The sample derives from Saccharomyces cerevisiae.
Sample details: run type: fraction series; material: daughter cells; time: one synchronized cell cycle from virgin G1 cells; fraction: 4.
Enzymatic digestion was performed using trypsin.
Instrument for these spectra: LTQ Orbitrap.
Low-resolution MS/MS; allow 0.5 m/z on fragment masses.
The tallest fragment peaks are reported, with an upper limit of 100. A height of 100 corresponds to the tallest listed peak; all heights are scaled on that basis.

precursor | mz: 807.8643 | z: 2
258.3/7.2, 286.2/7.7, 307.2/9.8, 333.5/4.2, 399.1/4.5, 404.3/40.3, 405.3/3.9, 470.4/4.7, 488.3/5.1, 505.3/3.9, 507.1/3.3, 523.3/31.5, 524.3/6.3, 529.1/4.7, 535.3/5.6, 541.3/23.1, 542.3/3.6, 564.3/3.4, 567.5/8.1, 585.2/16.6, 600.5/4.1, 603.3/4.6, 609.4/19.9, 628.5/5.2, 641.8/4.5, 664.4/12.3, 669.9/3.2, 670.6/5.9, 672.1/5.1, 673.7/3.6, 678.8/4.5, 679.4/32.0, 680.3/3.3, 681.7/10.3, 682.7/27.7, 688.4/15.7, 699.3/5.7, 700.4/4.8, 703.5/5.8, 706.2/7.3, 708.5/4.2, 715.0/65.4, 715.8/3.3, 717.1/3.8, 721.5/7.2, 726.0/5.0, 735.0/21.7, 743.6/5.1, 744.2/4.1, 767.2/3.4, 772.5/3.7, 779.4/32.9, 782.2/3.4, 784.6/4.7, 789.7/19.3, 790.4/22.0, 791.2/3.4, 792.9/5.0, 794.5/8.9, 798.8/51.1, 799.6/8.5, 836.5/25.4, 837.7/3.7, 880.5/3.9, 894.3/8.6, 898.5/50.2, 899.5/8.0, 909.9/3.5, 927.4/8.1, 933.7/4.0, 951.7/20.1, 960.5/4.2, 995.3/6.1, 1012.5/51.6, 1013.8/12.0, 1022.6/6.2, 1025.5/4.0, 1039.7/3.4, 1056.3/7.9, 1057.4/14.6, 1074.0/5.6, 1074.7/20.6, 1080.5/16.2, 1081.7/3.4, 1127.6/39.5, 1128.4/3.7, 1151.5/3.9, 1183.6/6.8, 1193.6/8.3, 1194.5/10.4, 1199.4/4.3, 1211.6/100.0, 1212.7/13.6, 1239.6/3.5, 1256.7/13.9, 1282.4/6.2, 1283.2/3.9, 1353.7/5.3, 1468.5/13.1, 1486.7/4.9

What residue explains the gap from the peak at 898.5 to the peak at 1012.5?
The two peaks differ by 114.0; this matches asparagine (N), residue mass 114.0.

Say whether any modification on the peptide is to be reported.
Yes. Modification entry: carbamidomethylation on C13.

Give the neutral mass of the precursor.
From (m/z − 1.00728) × 2 we get 1613.714 Da.

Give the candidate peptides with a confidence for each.
GEATEDNPLFHPC[+57.0215]K
Reliability: almost certain, 99%

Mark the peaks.
258.3: b3
307.2: y2
404.3: y3
405.3: y3 M+1
470.4: b5-H2O
488.3: b5
523.3: y4-H2O
541.3: y4
542.3: y4 M+1
564.3: y9++
585.2: b6-H2O
603.3: b6
679.4: y11++
688.4: y5
699.3: b7-H2O
715.0: y12++
735.0: b13++
779.4: y13++
798.8: prec-H2O++
880.5: y7-H2O
898.5: y7
927.4: b9
1012.5: y8
1057.4: b10-NH3
1074.7: b10
1127.6: y9
1128.4: y9 M+1
1183.6: a11
1193.6: b11-H2O
1194.5: b11-NH3
1211.6: b11
1212.7: b11 M+1
1239.6: y10-NH3
1256.7: y10
1468.5: b13

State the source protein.
ERAD-associated E3 ubiquitin-protein ligase DOA10 (SSM4, P40318), residues 44 to 57.

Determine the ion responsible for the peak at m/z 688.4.
The peak at m/z 688.4 is assigned to y5, which represents the last 5 residues (FHPCK), charge 1+.